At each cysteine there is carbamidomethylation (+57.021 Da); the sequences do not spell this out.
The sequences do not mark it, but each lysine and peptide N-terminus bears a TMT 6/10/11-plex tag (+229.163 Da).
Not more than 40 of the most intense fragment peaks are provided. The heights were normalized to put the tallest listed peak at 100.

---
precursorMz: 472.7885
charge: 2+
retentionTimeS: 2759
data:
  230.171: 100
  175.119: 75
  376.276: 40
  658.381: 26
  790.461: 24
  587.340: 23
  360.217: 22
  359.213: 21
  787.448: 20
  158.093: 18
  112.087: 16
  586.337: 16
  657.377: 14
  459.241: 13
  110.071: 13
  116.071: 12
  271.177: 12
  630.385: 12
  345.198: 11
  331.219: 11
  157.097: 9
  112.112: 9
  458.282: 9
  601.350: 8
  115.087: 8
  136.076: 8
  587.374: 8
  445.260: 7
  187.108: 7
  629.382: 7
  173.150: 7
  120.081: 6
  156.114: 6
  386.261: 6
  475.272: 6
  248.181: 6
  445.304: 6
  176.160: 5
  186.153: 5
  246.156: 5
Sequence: EVAGAIR
Reliability: fairly confident, 95%
Alternative assignments: none in contention
Molecular formula: C38[13C]4H74N11[15N]O12
Calculated mass: 943.5654 Da
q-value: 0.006
Source protein: Small ribosomal subunit protein uS5 (RPS2, P25443)
Organism: Saccharomyces cerevisiae
Order taken from the database: A3-G4
Assignments: 230.171 cleaved tag, 175.119 y1, 359.213 b1, 158.093 y1-NH3, 112.087 immonium R-NH3, 586.337 b4, 657.377 b5, 271.177 y2-NH3, 331.219 a1, 458.282 b2, 629.382 a5

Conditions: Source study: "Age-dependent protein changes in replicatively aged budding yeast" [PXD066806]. The sample is from Saccharomyces cerevisiae. Experimental condition: strain: BY4743 (diploid); material: isolated nuclei. Peptides were generated by digestion with trypsin. Measured on Q Exactive.